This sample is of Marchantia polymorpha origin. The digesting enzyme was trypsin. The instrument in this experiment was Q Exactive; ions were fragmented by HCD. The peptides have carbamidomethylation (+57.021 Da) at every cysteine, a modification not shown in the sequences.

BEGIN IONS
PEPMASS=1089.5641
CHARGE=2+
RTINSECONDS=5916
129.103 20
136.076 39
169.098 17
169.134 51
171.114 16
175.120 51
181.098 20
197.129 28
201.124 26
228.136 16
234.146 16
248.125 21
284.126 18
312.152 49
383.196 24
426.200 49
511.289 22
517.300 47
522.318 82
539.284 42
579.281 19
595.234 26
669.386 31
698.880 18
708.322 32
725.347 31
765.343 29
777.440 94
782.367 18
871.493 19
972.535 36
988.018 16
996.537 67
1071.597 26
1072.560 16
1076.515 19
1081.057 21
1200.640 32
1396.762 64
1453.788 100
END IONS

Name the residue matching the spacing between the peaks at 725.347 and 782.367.
A residue mass of 57.021, that of glycine (G), matches the observed gap of 57.020.

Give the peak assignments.
175.120 y1 +R
522.318 y4 +PIH
669.386 y5 +F
871.493 y7 +TT
972.535 y8 +T
1071.597 y9 +V
1200.640 y10 +E
1396.762 y12 +PV
698.880 y12(2+)
1453.788 y13 +G
996.537 y18(2+)
284.126 b3 +GEP
383.196 b4 +V
725.347 b7 +DNL
782.367 b8 +G
988.018 y18-NH3(2+)
595.234 b6-NH3
708.322 b7-NH3
765.343 b8-NH3
1081.057 precursor-NH3(2+)
169.134 internal-PV-CO
171.114 internal-LG
197.129 internal-PV
201.124 internal-VT
228.136 internal-NL
426.200 internal-PVDN
539.284 internal-PVDNL

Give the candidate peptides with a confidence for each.
GEPVDNLGPVEVTTTFPIHR
Est. probability: 99%